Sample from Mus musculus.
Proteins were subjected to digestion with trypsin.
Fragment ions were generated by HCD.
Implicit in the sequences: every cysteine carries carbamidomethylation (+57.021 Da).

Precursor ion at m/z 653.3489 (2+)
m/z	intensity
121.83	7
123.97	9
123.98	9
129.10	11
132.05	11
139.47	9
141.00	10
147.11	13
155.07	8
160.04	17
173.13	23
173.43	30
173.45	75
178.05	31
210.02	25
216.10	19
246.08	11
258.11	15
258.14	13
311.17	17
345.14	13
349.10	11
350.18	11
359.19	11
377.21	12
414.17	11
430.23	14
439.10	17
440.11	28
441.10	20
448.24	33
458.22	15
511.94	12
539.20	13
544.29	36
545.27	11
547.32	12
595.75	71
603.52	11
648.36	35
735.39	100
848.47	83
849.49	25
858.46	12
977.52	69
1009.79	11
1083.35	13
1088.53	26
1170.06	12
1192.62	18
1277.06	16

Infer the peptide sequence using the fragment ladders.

A precursor at m/z 653.3489 with charge 2+ means a neutral mass of 1304.683 Da.

y ions read from the C-terminal end; the starting point is water plus a proton (19.018):
y1 147.11: +128.09 = K
y3 377.21: +230.10 = maybe E + T, or M + V; order not shown
y4 448.24: +71.03 = A
y5 547.32: +99.08 = V
y6 648.36: +101.04 = T
y7 735.39: +87.03 = S
y8 848.47: +113.08 = L/I
y9 977.52: +129.05 = E
y11 1192.62: +215.10 = maybe N + T, or Q + S; order not shown
Last y -> MH+ (whole peptide): 113.07 = L/I

We read the b series from the N-terminus, starting from a proton (1.007):
b? 458.22: +457.21 = a gap that this step does not resolve
b? 858.46: +400.24 = a gap that this step does not resolve

Sequence with mass gaps: L[215.10 Da]ELSTVA[230.10 Da]K. Any L could be I.

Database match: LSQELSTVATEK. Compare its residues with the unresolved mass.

215.10: SQ, 215.091 by calculation
230.10: TE, 230.090 by calculation
The whole peptide comes to 1304.682 Da, against 1304.683 measured.

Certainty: near certain
What each peak is:
147.11,y1
377.21,y3
448.24,y4
547.32,y5
648.36,y6
735.39,y7
848.47,y8
977.52,y9
1192.62,y11
458.22,b4
858.46,b8
129.10,y1-H2O
258.14,y2-H2O
359.19,y3-H2O
430.23,y4-H2O
1088.53,y10-NH3
544.29,y10-H2O 2+
311.17,b3-H2O
173.13,a2
216.10,internal SQ
258.11,internal QE
345.14,internal SQE